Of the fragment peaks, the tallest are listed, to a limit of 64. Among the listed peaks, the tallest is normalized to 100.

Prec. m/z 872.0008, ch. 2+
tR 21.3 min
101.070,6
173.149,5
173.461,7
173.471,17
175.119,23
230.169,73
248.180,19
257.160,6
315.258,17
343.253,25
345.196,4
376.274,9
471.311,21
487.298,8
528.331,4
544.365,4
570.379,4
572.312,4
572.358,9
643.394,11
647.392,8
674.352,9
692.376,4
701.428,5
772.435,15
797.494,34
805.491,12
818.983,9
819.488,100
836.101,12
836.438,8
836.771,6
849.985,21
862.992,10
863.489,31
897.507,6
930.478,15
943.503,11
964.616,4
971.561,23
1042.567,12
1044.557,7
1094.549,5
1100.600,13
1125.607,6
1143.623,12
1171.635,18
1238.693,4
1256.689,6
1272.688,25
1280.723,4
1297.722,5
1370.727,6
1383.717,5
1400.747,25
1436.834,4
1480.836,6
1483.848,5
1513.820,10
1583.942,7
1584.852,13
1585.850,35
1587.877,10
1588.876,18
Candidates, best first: {"[TMT6plex]-LQTAEGNVTIGGVVR": 0.99}
Chemical formula: C72[13C]4H132N21[15N]O24; Calculated mass: 1741.9889 Da; Mass error: -1.1 ppm; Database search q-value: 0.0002; Protein's organism: Chaetomium thermophilum; Residues the ladder does not order: G6-N7
Ions assigned: 101.070: Q immonium, 175.119: y(1), 230.169: cleaved tag, 257.160: y(2)-NH3, 315.258: a(1), 343.253: b(1), 471.311: b(2), 487.298: y(5), 544.365: a(3), 572.358: b(3), 643.394: b(4), 701.428: y(7), 772.435: b(5), 862.992: precursor-H2O++, 863.489: precursor-NH3++, 897.507: y(9)-NH3, 943.503: b(7), 971.561: y(10), 1042.567: b(8), 1100.600: y(11), 1125.607: b(9)-H2O, 1143.623: b(9), 1171.635: y(12), 1238.693: b(10)-H2O, 1256.689: b(10), 1272.688: y(13), 1370.727: b(12), 1383.717: y(14)-NH3, 1400.747: y(14)

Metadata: Sample species: Thermochaetoides thermophila. Mycelium ground in liquid nitrogen, phenol extraction, trypsin digestion, TMT-10plex labelling, high-pH reversed-phase fractionation; HILIC glycopeptide enrichment with PNGase F deglycosylation; nanoLC-MS/MS data-dependent acquisition on Orbitrap. Sample details: strain: CGMCC 3.17990; material: mycelium; medium: CCM medium; time: 3 days growth; temperature: 30, 50 and 55 °C mixed in one TMT set; fraction: 10. Protease used: trypsin. Tandem mass spectra were obtained on Q Exactive Plus by means of HCD fragmentation.